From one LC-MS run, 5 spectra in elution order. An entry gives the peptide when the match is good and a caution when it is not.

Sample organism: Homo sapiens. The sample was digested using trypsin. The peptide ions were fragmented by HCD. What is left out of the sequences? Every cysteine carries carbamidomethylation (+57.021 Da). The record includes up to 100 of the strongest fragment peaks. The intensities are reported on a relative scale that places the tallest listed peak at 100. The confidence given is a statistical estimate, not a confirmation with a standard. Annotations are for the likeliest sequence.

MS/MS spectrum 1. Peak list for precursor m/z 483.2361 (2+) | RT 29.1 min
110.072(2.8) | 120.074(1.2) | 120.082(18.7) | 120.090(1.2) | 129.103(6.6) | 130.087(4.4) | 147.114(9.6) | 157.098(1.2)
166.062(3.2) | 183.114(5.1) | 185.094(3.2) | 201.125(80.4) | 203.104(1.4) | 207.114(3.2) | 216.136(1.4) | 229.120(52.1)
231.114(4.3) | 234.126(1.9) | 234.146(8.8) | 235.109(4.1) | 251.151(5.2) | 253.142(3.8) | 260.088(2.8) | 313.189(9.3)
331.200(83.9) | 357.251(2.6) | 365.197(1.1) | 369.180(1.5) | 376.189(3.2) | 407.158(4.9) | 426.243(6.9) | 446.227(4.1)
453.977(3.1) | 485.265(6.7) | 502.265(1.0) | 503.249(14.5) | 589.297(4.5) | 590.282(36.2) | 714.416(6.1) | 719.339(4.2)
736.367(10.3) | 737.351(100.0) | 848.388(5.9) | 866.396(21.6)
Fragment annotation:
y1	147.114
y2	234.146
y3	331.200
y4	446.227
y5	503.249
y6	590.282
y7	737.351
y7^2	369.180
y8	866.396
b2	229.120
b3	376.189
y1-H2O	129.103
y1-NH3	130.087
y2-H2O	216.136
y3-H2O	313.189
y7-H2O	719.339
y8-H2O	848.388
a2	201.125
int. PS-CO	157.098
int. PS	185.094
int. FS-CO	207.114
int. FS	235.109
int. SGN[Deamidated]	260.088
int. FSGN[Deamidated]	407.158
immonium F	120.082
What it could be:
  VEFSGN[Deamidated]PSK (confident)
Mods: deamidation on N6
Theoretical neutral mass: 964.4502 Da
Bonds covered: 8 of 8
Neutral mass: 964.458 Da

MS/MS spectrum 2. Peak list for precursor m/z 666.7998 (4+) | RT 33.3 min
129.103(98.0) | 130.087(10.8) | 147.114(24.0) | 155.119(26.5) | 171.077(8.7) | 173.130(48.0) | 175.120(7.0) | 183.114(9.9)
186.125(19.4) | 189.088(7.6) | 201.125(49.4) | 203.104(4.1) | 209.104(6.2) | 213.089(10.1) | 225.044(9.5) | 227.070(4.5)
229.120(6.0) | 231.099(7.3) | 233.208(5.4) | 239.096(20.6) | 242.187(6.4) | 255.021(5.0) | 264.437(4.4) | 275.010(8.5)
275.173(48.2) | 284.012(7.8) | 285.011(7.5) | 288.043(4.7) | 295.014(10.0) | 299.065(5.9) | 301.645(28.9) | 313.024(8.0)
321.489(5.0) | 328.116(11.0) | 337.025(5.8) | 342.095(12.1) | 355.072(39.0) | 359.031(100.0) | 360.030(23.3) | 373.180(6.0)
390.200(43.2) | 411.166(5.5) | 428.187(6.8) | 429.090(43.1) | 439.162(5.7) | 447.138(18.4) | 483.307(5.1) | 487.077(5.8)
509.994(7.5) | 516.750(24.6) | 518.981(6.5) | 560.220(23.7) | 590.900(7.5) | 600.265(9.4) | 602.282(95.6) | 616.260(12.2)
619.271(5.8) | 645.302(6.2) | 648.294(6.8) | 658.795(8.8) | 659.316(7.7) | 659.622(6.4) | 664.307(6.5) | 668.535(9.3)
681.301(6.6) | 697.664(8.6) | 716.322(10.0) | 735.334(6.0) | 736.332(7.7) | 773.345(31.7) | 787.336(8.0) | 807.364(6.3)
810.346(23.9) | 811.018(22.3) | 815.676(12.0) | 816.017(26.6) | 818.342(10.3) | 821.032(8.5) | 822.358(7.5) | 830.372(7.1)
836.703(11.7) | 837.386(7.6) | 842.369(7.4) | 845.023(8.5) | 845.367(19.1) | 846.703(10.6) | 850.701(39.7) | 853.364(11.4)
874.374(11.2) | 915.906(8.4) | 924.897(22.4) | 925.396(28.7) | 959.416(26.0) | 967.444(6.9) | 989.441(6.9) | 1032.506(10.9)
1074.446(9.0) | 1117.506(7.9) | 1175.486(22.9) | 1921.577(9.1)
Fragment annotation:
y1	147.114
y3	275.173
y4	390.200
y6	602.282
y6^2	301.645
y7	716.322
y8	773.345
y10	959.416
y11	1074.446
y12	1175.486
y17^2	874.374
y18^2	924.897
y19^3	659.622
y24^3	836.703
b12^2	681.301
y1-NH3	130.087
y2-NH3	201.125
y4-NH3	373.180
y15-H2O^2	736.332
a1	129.103
int. PDD	328.116
y18^2+i	925.396
What it could be:
  [Carbamyl]-LSTDDLKTEEEGKTDGEGNPDDGAK (leaning)
  LSTDDLK[Carbamyl]TEEEGKTDGEGNPDDGAK (doubtful)
Same sequence; the site is what is uncertain.
Neutral mass: 2663.170 Da

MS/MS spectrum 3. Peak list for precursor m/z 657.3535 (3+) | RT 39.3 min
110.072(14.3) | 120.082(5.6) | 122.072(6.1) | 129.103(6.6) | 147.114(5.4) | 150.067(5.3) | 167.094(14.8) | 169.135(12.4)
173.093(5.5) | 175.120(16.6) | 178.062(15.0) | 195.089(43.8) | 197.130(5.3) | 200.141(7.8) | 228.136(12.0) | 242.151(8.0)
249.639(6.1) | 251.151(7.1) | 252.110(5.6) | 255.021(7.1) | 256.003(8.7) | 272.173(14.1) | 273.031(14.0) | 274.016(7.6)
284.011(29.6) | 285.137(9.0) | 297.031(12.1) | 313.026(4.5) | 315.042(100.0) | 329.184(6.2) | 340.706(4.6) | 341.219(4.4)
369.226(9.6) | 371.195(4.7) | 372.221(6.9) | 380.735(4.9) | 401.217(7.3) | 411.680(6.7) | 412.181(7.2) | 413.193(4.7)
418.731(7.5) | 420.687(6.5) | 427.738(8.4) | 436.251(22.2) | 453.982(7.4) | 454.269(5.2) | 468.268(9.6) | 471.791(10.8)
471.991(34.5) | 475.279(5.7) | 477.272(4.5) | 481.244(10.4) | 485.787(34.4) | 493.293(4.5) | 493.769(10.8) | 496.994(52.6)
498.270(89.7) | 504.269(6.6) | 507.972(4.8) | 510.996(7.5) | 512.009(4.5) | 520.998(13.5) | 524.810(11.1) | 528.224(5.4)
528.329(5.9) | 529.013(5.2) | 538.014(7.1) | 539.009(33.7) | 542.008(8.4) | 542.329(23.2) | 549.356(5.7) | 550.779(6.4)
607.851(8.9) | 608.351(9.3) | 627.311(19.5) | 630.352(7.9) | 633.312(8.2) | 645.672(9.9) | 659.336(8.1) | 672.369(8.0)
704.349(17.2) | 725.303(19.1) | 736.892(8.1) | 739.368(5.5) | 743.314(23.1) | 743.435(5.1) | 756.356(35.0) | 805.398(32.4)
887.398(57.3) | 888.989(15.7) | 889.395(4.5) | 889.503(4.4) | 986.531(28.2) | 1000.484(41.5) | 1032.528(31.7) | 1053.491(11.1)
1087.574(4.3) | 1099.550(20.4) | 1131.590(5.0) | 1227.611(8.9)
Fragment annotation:
y1	175.120
y3	401.217
y4	498.270
y4^2	249.639
y5	627.311
y6	756.356
y7	887.398
y8	1000.484
y9	1099.550
y10	1227.611
b2	195.089
b3	252.110
b5	493.293
b6	630.352
b7	743.435
b7^2	372.221
b8^2	436.251
b9^2	485.787
b10^2	542.329
b11^2	607.851
b12^2	672.369
b13^2	736.892
y4-NH3	481.244
b5-H2O	475.279
b8-NH3^2	427.738
b9-NH3^2	477.272
a2	167.094
int. LQV	341.219
immonium H	110.072
b11^2+i	608.351
What it could be:
  GHGKIHLQVLMEEPPER (confident)
Mods: none
Theoretical neutral mass: 1969.0204 Da
Bonds covered: 13 of 16
Neutral mass: 1969.039 Da

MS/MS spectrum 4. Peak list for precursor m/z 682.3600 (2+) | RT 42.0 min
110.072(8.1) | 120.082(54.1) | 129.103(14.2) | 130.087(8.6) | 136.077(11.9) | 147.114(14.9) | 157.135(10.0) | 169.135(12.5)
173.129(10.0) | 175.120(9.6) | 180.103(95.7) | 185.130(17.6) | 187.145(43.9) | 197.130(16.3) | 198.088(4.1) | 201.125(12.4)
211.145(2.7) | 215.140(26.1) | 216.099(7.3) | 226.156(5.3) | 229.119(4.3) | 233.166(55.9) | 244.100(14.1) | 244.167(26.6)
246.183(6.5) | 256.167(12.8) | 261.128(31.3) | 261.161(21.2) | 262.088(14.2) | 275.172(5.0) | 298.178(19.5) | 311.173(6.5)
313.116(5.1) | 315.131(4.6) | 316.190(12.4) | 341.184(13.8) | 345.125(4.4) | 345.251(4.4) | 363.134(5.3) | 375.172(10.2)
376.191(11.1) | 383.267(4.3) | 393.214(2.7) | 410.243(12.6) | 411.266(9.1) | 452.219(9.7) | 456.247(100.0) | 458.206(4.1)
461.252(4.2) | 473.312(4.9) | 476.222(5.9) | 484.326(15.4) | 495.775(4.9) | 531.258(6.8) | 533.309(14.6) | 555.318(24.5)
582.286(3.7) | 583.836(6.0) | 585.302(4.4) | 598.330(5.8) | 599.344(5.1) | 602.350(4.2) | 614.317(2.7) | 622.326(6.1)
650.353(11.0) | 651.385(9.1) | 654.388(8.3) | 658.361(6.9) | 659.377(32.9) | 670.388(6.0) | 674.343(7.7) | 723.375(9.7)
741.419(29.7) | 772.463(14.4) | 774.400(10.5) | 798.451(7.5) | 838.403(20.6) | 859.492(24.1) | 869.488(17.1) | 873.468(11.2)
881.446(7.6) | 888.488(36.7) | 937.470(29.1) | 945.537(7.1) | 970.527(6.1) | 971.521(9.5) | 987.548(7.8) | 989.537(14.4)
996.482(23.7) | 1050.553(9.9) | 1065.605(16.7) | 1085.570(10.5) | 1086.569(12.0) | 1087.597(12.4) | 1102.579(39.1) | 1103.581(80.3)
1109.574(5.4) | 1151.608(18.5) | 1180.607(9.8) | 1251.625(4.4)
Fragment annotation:
y1	147.114
y2	246.183
y3	345.251
y4	473.312
y5	602.350
y6	659.377
y7	772.463
y8	859.492
y9	987.548
y10	1102.579
b2	261.161
b3	376.191
y1-H2O	129.103
y1-NH3	130.087
y9-NH3	970.527
a2	233.166
int. GEQ	315.131
int. EQVV	456.247
immonium F	120.082
y10+i	1103.581
What it could be:
  FLDQSLGEQVVK selected as M+1 (tentative)
  FLDQ[Deamidated]SLGEQVVK (doubtful)
The extra dalton could be deamidation or an isotope peak.
Neutral mass: 1362.705 Da (M+1 peak)

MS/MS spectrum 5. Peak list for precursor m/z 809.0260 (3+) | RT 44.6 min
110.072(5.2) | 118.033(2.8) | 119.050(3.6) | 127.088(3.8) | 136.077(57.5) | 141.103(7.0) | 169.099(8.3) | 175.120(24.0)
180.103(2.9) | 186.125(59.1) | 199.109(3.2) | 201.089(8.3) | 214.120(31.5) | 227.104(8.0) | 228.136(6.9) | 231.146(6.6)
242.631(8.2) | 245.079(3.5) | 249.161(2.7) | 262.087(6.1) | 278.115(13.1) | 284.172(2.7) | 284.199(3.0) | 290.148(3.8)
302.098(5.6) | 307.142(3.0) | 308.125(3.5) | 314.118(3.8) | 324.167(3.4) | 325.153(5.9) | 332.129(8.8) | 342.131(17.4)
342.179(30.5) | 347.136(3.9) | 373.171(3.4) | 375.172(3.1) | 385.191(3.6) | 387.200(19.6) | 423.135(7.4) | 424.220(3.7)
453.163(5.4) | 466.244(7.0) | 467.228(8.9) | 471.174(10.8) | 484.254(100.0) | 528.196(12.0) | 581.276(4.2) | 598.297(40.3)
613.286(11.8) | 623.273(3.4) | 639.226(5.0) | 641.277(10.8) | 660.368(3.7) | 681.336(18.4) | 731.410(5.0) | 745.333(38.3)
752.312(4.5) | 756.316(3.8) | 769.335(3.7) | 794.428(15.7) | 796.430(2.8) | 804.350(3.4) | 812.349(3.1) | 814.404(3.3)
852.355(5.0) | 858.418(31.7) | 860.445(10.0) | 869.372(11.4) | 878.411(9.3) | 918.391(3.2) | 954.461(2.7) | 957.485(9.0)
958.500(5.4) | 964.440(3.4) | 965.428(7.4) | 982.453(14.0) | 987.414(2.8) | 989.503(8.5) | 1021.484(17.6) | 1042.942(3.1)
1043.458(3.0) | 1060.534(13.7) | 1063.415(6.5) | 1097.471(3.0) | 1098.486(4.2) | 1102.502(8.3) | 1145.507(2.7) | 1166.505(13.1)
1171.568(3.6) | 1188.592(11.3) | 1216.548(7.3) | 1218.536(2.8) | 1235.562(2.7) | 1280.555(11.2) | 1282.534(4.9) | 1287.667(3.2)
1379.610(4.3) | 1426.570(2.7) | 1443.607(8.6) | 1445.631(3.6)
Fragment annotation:
y1	175.120
y2	290.148
y3	387.200
y4	484.254
y4^2	242.631
y5	598.297
y10	1280.555
y11	1443.607
b2	214.120
b3	342.179
b7	812.349
b8	869.372
b9	982.453
y4-H2O	466.244
y4-NH3	467.228
y5-NH3	581.276
y18-H2O^2	1097.471
b3-H2O	324.167
b3-NH3	325.153
b9-H2O	964.440
b9-NH3	965.428
a2	186.125
a9	954.461
int. PE-CO	199.109
int. PE	227.104
int. VQ	228.136
int. ED	245.079
int. DEG	302.098
int. PED	342.131
int. PEDE	471.174
int. PEDEG	528.196
int. PEDEGI	641.277
immonium Y	136.077
What it could be:
  NVQPEDEGIYN[Deamidated]CYIMNPPDR (fairly confident)
  NVQPEDEGIYNCYIMN[Deamidated]PPDR (doubtful)
Same sequence; the site is what is uncertain.
Mods: deamidation on N11
Theoretical neutral mass: 2424.0362 Da
Bonds covered: 11 of 19
Neutral mass: 2424.056 Da